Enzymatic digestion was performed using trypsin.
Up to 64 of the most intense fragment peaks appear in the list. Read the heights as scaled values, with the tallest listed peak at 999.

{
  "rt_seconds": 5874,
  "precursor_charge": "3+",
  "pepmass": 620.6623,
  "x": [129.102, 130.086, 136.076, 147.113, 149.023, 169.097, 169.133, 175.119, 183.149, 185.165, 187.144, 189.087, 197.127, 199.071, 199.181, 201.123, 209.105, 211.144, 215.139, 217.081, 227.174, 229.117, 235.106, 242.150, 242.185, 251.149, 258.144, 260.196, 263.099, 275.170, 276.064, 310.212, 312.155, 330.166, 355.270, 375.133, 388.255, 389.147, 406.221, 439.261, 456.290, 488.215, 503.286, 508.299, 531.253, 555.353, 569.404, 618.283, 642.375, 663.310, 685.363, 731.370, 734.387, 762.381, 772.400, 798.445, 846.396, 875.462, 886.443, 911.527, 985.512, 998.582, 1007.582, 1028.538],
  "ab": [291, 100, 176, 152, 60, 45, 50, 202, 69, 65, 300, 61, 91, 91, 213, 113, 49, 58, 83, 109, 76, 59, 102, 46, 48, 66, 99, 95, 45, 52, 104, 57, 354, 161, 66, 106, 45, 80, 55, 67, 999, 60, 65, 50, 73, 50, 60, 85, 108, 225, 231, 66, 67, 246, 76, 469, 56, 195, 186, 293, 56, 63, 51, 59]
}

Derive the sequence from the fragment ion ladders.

Precursor (3+) at m/z 620.6623: neutral mass 1858.965 Da.

y ladder (C-terminus first), start = water + proton (19.018):
y1 147.113: +128.095 = K
y2 275.170: +128.057 = Q
y3 388.255: +113.085 = L/I
y4 503.286: +115.031 = D
y5 663.310: +160.024 = C(+57.02)
y6 762.381: +99.071 = V
y7 875.462: +113.081 = L/I
MH+ - last y ion: 984.51 = an unread stretch

For the b series, read from the N-terminus and start from a proton (1.007):
b2 242.185: +241.178 = a gap consistent with K + L/I
b3 355.270: +113.085 = L/I
b5 555.353: +200.083 = a gap consistent with A + E
b7 772.400: +217.047 = a gap consistent with C(+57.02) + G
b8 886.443: +114.043 = N
b9 985.512: +99.069 = V

Sequence with mass gaps: [241.178]L[200.083][217.047]NVLVC(cam)DLQK. L stands for leucine or isoleucine, which have the same mass.

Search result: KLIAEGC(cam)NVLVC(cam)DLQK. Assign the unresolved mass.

241.178 Da is KL, whose residues add up to 241.179.
200.083 Da is AE, whose residues add up to 200.080.
217.047 Da is GC(cam), whose residues add up to 217.052.
Total: 1858.964 Da calculated, 1858.965 Da from the precursor.

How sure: 99%
Peak identities: 129.102 y1-H2O+, 130.086 y1-NH3+, 147.113 y1+, 169.133 b3-H2O++, 242.185 b2+, 258.144 y2-NH3+, 275.170 y2+, 355.270 b3+, 375.133 VC(cam)D internal, 388.255 y3+, 389.147 C(cam)DL internal, 488.215 LVC(cam)D internal, 503.286 y4+, 555.353 b5+, 663.310 y5+, 762.381 y6+, 772.400 b7+, 875.462 y7+, 886.443 b8+, 985.512 b9+